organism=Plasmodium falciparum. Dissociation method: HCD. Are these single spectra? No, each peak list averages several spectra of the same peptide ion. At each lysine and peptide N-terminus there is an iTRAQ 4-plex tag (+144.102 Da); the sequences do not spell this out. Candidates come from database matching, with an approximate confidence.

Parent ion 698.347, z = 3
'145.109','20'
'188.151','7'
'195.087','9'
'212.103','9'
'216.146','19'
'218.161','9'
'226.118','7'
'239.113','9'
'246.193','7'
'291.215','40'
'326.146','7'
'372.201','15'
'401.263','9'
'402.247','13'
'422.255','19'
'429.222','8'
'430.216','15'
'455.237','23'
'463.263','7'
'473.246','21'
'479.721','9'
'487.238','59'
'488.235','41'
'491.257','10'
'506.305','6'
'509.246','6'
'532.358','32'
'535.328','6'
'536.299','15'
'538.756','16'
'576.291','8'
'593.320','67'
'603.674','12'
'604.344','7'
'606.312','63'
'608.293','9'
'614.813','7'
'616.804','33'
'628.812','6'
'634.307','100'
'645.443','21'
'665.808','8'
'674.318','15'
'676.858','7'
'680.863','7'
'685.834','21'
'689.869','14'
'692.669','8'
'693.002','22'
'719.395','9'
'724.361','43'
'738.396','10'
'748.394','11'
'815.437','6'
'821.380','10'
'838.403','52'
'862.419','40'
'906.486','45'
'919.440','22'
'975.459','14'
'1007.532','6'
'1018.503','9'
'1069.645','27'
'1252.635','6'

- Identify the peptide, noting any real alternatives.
  GGGGGGFINGVTHNMGNMK - 99%

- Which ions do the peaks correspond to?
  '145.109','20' whole tag
'188.151','7' unassigned
'195.087','9' unassigned
'212.103','9' unassigned
'216.146','19' unassigned
'218.161','9' unassigned
'226.118','7' unassigned
'239.113','9' int(TH)
'246.193','7' unassigned
'291.215','40' y1
'326.146','7' unassigned
'372.201','15' unassigned
'401.263','9' unassigned
'402.247','13' unassigned
'422.255','19' y2
'429.222','8' unassigned
'430.216','15' b5
'455.237','23' unassigned
'463.263','7' unassigned
'473.246','21' unassigned
'479.721','9' y7-NH3^2+
'487.238','59' b6
'488.235','41' y7^2+
'491.257','10' unassigned
'506.305','6' unassigned
'509.246','6' unassigned
'532.358','32' unassigned
'535.328','6' unassigned
'536.299','15' y3
'538.756','16' y8^2+
'576.291','8' y4-NH3
'593.320','67' y4
'603.674','12' unassigned
'604.344','7' unassigned
'606.312','63' a7
'608.293','9' y10-NH3^2+
'614.813','7' unassigned
'616.804','33' y10^2+
'628.812','6' unassigned
'634.307','100' b7
'645.443','21' unassigned
'665.808','8' unassigned
'674.318','15' unassigned
'676.858','7' unassigned
'680.863','7' unassigned
'685.834','21' unassigned
'689.869','14' unassigned
'692.669','8' precursor-NH3^3+
'693.002','22' unassigned
'719.395','9' unassigned
'724.361','43' y5
'738.396','10' unassigned
'748.394','11' unassigned
'815.437','6' unassigned
'821.380','10' y6-NH3
'838.403','52' y6
'862.419','40' unassigned
'906.486','45' unassigned
'919.440','22' unassigned
'975.459','14' y7
'1007.532','6' unassigned
'1018.503','9' unassigned
'1069.645','27' unassigned
'1252.635','6' unassigned

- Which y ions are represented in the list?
  y1, y2, y3, y4, y5, y6, y7, y8 and y10.